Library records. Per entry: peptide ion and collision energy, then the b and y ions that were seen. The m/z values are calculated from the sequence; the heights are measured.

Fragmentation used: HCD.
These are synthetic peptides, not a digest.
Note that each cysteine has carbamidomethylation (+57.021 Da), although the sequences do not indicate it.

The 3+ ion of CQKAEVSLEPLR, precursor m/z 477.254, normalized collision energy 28
175.119 15 y1+
193.132 10 y3++
209.099 2 b3++
288.203 3 y2+
289.096 7 b2+
309.139 3 b5++
314.195 2 y5++
357.711 2 y6++
358.673 7 b6++
385.256 100 y3+
402.189 13 b7++
458.731 4 b8++
488.229 5 b4+
514.298 89 y4+
523.253 2 b9++
571.332 3 y10++
617.271 28 b5+
627.382 41 y5+
714.414 48 y6+
716.340 13 b6+
803.372 18 b7+
813.483 5 y7+
916.456 6 b8+

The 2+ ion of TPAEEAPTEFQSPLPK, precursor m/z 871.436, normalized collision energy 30
147.113 15 y1+
199.108 41 b2+
244.166 58 y2+
270.145 29 b3+
399.187 36 b4+
454.302 23 y4+
528.230 33 b5+
541.334 12 y5+
599.267 36 b6+
816.461 16 y7+
1143.604 100 y10+
1214.642 38 y11+

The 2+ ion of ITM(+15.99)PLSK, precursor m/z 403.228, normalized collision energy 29
147.113 5 y1+
215.139 16 b2+
234.145 26 y2+
296.162 2 y5++
346.686 12 y6++
347.229 6 y3+
362.174 2 b3+
444.282 100 y4+
459.227 6 b4+
591.317 39 y5+
692.365 81 y6+

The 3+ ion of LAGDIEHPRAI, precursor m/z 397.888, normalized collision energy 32
132.102 10 y1+
185.128 6 b2+
297.180 15 y5++
359.240 7 y3+
361.701 3 y6++
418.243 8 y7++
456.293 100 y4+
475.756 6 y8++
504.267 18 y9++
539.786 14 y10++
593.352 56 y5+
722.394 45 y6+
835.478 8 y7+
950.505 3 y8+

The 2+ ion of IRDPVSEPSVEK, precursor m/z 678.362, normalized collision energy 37
147.113 39 y1+
270.192 11 b2+
276.155 34 y2+
334.690 1 b6++
375.224 14 y3+
385.219 52 b3+
399.211 4 b7++
447.738 3 b8++
462.256 7 y4+
486.256 1 y9++
491.254 3 b9++
559.309 44 y5+
581.341 21 b5+
621.820 1 y11++
668.373 18 b6+
688.351 2 y6+
775.383 7 y7+
797.415 100 b7+
874.452 1 y8+
894.468 3 b8+
971.504 9 y9+
981.500 40 b9+
1080.568 15 b10+
1086.531 3 y10+
1209.611 16 b11+

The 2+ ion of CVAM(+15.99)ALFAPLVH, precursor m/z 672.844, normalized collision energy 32
156.077 85 y1+
255.145 30 y2+
260.106 60 b2+
331.143 56 b3+
465.282 100 y4+
478.179 21 b4+
536.319 36 y5+
549.216 15 b5+
662.300 7 b6+
683.388 45 y6+
796.472 31 y7+
809.368 7 b7+
867.509 44 y8+
880.406 7 b8+
1014.544 13 y9+
1085.581 39 y10+
1189.611 5 b11+

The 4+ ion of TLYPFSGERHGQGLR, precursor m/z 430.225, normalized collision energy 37
175.119 23 y1+
215.139 14 b2+
288.203 1 y2+
334.185 3 y6++
345.224 5 y3+
412.236 8 y7++
415.215 1 y11+++
447.565 6 y12+++
473.283 1 y4+
505.268 15 y9++
530.305 13 y5+
548.784 79 y10++
622.318 100 y11++
622.324 100 b5+
667.363 17 y6+
670.845 33 y12++

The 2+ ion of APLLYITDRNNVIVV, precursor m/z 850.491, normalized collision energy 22
118.086 1 y1+
169.097 1 b2+
217.155 14 y2+
282.181 4 b3+
330.239 7 y3+
395.265 7 b4+
429.307 1 y4+
558.329 6 b5+
636.341 18 b11++
671.413 7 b6+
685.875 90 b12++
742.417 100 b13++
772.460 2 b7+
791.951 66 b14++
887.487 1 b8+
928.521 2 y8+
1029.569 7 y9+
1043.588 1 b9+
1142.653 6 y10+
1157.631 1 b10+
1271.674 2 b11+
1305.716 6 y11+
1370.743 14 b12+
1418.800 1 y12+
1483.827 9 b13+

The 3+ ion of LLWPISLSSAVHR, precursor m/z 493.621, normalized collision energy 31
175.119 17 y1+
227.175 29 b2+
312.178 9 y2+
328.677 3 y6++
411.246 17 y3+
413.255 4 b3+
428.735 11 y8++
482.283 11 y4+
485.277 12 y9++
533.804 100 y10++
569.315 23 y5+
626.844 57 y11++
656.347 55 y6+
769.432 21 y7+
856.464 91 y8+
969.548 23 y9+
1066.600 19 y10+

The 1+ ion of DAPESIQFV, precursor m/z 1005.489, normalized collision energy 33
118.086 68 y1+
187.071 10 b2+
265.155 35 y2+
284.124 68 b3+
393.213 31 y3+
413.167 81 b4+
500.199 100 b5+
613.283 37 b6+
741.341 16 b7+
819.425 41 y7+
888.410 12 b8+